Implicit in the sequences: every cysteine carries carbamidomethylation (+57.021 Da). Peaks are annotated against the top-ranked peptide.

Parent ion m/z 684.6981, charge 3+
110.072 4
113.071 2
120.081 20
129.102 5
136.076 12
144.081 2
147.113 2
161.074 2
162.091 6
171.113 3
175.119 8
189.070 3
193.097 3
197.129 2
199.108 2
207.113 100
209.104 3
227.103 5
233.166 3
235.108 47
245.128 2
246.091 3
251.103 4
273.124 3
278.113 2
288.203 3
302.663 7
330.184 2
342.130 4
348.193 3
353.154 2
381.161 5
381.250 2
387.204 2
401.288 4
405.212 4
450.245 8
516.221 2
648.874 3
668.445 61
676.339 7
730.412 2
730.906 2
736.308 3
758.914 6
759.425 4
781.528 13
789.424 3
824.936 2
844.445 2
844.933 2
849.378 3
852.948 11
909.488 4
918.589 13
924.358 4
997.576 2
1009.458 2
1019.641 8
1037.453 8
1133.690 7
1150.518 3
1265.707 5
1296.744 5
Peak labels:
175.119 y1+ +R
288.203 y2+ +L
401.288 y3+ +I
668.445 y6+ +PAV
781.528 y7+ +I
918.589 y8+ +H
1019.641 y9+ +T
1133.690 y10+ +N
1296.744 y11+ +Y
648.874 y11++
730.412 y12++ +Y
758.914 y13++ +G
852.948 y15++ +GM
909.488 y16++ +I
235.108 b2+ +SF
348.193 b3+ +I
405.212 b4+ +G
844.445 y15-NH3++
330.184 b3-H2O+
387.204 b4-H2O+
207.113 a2+
161.074 internal GM-CO
171.113 internal IG
189.070 internal GM
246.091 internal GMG
278.113 internal YN
353.154 internal NTH
381.250 internal IPAV
516.221 internal YNTH
110.072 immonium H
120.081 immonium F
136.076 immonium Y
ID: SFIGMGYYNTHIPAVILR
Probability correct: 0.99
Other candidates: none in contention
PTMs: none; Precursor error: +3.0 ppm; Bond coverage: 14 of 17; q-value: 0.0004; Source protein: Glycine cleavage system P protein (LOC100845191, I1HQW3); Location: 142-159; Species: Brachypodium distachyon; Order not fixed by the main ion series: S1-F2, P13-V15

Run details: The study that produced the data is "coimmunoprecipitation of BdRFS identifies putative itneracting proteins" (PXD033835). Organism of origin: Brachypodium distachyon. Experimental condition: material: leaf; health: healthy; extract: co-immunoprecipitation eluate, in-gel trypsin digest. Proteins were subjected to digestion with trypsin. Fragment spectra were generated by HCD and measured on Q Exactive HF.